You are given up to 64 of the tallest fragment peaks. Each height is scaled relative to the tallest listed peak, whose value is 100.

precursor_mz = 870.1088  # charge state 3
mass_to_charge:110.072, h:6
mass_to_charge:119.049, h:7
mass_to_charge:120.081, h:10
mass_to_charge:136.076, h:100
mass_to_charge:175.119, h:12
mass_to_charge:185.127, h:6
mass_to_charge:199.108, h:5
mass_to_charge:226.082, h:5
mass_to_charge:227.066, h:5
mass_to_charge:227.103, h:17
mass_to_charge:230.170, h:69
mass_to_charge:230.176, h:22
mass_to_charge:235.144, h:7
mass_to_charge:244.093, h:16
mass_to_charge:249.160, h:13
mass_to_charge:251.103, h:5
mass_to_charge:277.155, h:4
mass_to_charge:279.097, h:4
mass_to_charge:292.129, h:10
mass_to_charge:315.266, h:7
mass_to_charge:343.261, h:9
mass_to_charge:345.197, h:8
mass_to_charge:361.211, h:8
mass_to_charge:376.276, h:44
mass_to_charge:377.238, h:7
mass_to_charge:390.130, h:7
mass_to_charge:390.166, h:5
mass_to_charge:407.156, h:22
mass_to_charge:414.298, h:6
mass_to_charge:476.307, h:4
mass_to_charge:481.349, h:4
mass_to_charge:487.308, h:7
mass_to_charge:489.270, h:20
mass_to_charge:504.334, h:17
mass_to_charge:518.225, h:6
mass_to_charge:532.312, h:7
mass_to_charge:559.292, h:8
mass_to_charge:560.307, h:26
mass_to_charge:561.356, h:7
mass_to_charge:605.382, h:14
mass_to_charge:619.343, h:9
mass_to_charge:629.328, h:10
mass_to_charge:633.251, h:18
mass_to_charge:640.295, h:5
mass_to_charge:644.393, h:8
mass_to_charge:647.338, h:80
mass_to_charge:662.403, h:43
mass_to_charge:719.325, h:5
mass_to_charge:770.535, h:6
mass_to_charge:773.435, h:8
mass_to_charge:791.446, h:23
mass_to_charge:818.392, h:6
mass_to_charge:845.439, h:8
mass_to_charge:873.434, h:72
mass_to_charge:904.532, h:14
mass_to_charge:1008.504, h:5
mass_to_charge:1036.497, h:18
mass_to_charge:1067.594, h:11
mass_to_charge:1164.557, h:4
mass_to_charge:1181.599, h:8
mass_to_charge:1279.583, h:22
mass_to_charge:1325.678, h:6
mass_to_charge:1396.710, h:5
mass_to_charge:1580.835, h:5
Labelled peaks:
136.076 Imm-Y
199.108 int PE-CO
227.103 int PE
230.170 cleaved tag
244.093 int QD
249.160 int YL-CO
251.103 int DY-CO
277.155 int YL
279.097 int DY
292.129 int YQ
361.211 b1+
376.276 y1+
390.166 int PEY
407.156 int YQD
487.308 y2-NH3+
489.270 b2+
504.334 y2+
518.225 int PEYQ
532.312 a3+
560.307 b3+
605.382 y3+
619.343 a4+
629.328 b4-H2O+
633.251 int PEYQD
644.393 y4-H2O+
647.338 b4+
662.403 y4+
773.435 y5-H2O+
791.446 y5+
845.439 a6+
873.434 b6+
904.532 y6+
1008.504 a7+
1036.497 b7+
1067.594 y7+
1164.557 b8+
1279.583 b9+
Shortlist: {"[TMT6plex]-MQASPEYQDYVYLEGTQK[TMT6plex]": "99%"}
Elemental formula: C111[13C]8H180N24[15N]2O37S
Monoisotopic mass: 2607.2933 Da
Mass error: +4.3 ppm
Cleavages seen: 15 of 17
Precursor neutral mass: 2607.305 Da

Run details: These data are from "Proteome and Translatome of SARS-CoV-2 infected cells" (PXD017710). organism=Homo sapiens. Sample details: run type: fraction series; material: cells; fraction: 3. Digestion protease: trypsin. Mass spectrometer: Q Exactive HF. Fragmentation method: HCD.